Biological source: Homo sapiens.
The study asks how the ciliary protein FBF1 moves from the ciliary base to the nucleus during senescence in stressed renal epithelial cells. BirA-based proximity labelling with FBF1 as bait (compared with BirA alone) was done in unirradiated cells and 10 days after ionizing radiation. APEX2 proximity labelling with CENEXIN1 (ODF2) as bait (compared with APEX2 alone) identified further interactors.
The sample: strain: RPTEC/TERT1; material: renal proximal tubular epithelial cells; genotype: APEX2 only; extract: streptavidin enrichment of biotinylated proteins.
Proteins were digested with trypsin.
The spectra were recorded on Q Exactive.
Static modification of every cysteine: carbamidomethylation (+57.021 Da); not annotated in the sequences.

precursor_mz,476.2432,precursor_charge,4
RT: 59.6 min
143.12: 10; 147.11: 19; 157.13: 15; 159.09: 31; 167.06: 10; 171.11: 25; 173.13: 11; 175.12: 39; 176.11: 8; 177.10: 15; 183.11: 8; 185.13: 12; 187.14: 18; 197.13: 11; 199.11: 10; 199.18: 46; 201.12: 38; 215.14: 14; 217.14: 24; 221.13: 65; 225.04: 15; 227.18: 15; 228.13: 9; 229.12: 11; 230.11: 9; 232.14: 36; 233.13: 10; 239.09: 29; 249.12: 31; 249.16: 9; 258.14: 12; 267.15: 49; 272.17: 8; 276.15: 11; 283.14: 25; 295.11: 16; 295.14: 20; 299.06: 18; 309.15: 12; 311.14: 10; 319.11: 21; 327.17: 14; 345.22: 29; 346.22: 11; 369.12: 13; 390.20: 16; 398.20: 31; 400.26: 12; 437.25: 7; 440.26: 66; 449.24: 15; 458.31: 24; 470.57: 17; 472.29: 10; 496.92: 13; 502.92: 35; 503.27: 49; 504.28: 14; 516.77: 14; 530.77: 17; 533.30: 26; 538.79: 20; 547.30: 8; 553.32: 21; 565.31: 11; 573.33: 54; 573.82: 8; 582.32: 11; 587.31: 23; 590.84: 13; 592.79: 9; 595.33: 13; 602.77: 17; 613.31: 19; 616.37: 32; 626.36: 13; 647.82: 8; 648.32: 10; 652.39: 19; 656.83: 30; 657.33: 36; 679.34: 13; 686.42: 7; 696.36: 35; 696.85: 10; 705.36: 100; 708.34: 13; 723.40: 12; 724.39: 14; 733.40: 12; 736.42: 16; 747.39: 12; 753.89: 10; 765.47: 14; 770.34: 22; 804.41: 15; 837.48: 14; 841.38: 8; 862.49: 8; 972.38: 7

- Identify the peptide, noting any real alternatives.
  1. FFTPPSCWPRPEKPR	very high

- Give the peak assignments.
  159.09 = immonium W | 175.12 = y1 | 267.15 = a2 | 272.17 = y2 | 295.14 = b2 | 400.26 = y3 | 440.26 = y7^2+ | 470.57 = y11^3+ | 502.92 = y12^3+ | 533.30 = y8^2+ | 613.31 = y9^2+ | 626.36 = y5 | 647.82 = y10-H2O^2+ | 648.32 = y10-NH3^2+ | 656.83 = y10^2+ | 657.33 = y10^2+ isotope | 696.85 = y11-NH3^2+ | 705.36 = y11^2+ | 753.89 = y12^2+ | 804.41 = y13^2+ | 862.49 = y7-NH3

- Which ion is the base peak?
  The ion y11^2+ accounts for m/z 705.36: the last 11 residues (PSCWPRPEKPR), charge 2+.

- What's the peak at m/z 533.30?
  Assignment for m/z 533.30: y8^2+, i.e. the last 8 residues (WPRPEKPR), charge 2+.

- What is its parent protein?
  [F-actin]-monooxygenase MICAL3 (MICAL3, Q7RTP6), residues 1543 to 1557.

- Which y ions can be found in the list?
  y1, y2, y3, y5, y7, y8, y9, y10, y11, y12 and y13.